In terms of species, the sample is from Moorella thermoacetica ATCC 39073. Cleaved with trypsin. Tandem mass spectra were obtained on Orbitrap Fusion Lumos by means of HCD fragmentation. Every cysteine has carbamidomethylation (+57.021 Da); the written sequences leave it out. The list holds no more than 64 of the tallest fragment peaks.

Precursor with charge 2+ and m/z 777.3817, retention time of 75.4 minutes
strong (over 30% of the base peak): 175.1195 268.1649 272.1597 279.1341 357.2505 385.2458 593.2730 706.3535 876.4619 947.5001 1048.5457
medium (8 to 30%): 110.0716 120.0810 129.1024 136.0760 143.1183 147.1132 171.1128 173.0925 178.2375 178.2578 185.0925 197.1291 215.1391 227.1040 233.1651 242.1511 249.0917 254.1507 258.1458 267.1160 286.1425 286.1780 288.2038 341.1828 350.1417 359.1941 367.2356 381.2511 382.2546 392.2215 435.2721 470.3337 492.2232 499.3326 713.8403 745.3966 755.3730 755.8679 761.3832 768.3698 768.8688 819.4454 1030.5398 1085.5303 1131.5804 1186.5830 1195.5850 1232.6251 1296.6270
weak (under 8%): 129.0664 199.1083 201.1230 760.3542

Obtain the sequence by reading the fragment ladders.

The uncharged mass of the precursor at m/z 777.3817 (2+) is 1552.749 Da.

Reading the y ions from the C-terminus, with water plus a proton (19.018) as the start:
y1 175.1195: +156.1017 = R
y 492.2232: +317.1037 = perhaps M + W (order unknown)
y 593.2730: +101.0498 = T
y 706.3535: +113.0805 = L/I
y 819.4454: +113.0919 = L/I
y 876.4619: +57.0165 = G
y 947.5001: +71.0382 = A
y 1048.5457: +101.0456 = T
y 1195.5850: +147.0393 = M(+15.99)
y 1296.6270: +101.0420 = T
From the final y ion to the full peptide (MH+): 257.13 = perhaps A + W, or E + K, or R + T (order unknown)

b series, reading in from the N-terminus, initial value a proton (1.007):
b 258.1458: +257.1385 = perhaps E + K, or R + T (order unknown)
b 359.1941: +101.0483 = T

So far the sequence reads [257.1385 Da]TM(+15.99)TAGLLT[317.1037 Da]R, with masses in place of the unread parts. Mass does not tell L from I, so L stands for either.

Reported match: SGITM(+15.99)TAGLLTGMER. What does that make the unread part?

257.1385: SGI, 257.138 by calculation
317.1037: GME, 317.105 by calculation
Calculated mass 1552.759 Da; observed 1552.749 Da.

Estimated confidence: good, 90%
Peaks accounted for: 876.4619 (y8), 385.2458 (internal GLLT), 1048.5457 (y10), 947.5001 (y9), 706.3535 (y6), 175.1195 (y1), 593.2730 (y5), 272.1597 (internal GIT), 1131.5804 (y11-CH4SO), 249.0917 (internal TM(+15.99)), 492.2232 (y4), 215.1391 (internal IT), 819.4454 (y7), 258.1458 (b3), 1195.5850 (y11), 768.8688 (parent-NH3^2+), 1030.5398 (y10-H2O), 359.1941 (b4), 197.1291 (internal IT-H2O), 143.1183 (internal GI-CO), 242.1511 (internal AGL), 173.0925 (internal TA), 341.1828 (b4-H2O), 1296.6270 (y12), 254.1507 (internal GIT-H2O), 171.1128 (internal GI), 350.1417 (internal TM(+15.99)T), 129.0664 (internal AG)